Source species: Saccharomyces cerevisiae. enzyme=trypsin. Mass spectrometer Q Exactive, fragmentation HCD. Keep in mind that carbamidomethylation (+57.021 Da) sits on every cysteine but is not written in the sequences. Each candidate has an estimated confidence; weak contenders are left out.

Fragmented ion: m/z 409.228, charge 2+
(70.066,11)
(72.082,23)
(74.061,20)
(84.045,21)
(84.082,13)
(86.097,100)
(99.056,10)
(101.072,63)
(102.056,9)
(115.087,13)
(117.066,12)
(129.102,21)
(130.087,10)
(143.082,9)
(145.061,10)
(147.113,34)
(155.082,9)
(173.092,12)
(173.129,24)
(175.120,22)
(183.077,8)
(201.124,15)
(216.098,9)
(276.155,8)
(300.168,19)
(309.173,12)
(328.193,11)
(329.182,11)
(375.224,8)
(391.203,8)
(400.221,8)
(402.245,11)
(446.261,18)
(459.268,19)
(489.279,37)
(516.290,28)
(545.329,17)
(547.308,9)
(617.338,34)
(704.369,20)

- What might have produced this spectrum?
  - LSQSVQR (90%)

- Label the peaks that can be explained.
  175.12 = y1; 402.25 = y3; 489.28 = y4; 617.34 = y5; 309.17 = y5 2+; 704.37 = y6; 201.12 = b2; 329.18 = b3; 300.17 = y5-H2O 2+; 173.13 = a2; 400.22 = precursor-H2O 2+; 216.10 = int. SQ; 72.08 = immonium V; 84.05 = immonium Q-NH3; 86.10 = immonium L/I; 101.07 = immonium Q

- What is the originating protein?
  Protein BFR2 (BFR2, Q06631), residues 165 to 171.